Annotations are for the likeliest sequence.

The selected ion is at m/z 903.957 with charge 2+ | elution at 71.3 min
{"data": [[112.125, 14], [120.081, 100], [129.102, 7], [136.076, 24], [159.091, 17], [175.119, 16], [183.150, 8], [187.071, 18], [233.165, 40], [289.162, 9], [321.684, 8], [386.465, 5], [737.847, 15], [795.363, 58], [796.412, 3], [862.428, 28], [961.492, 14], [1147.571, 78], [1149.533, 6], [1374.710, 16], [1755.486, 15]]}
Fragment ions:
* 175.119 = y1
* 289.162 = y2
* 862.428 = y7
* 961.492 = y8
* 1147.571 = y9
* 1374.710 = y11
* 233.165 = a2
* 120.081 = immonium F
* 159.091 = immonium W
Candidate: FLGDNIWVTLTEENR (0.90)
Modifications: none | Explained intensity: 64% | Bond coverage: 6 of 14 | Protein match: Lipoprotein (TPE_2738, S5ZXH5) | Position in protein: 78-92 | Neutral mass: 1805.899 Da | Residues whose order the peaks leave open: F1-D4, N5-I6, T9-E13

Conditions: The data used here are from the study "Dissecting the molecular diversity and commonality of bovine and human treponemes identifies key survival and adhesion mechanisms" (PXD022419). Sample conditions: organism: Treponema pedis; material: cell pellet. Proteolytic enzyme: trypsin. The data come from Q Exactive.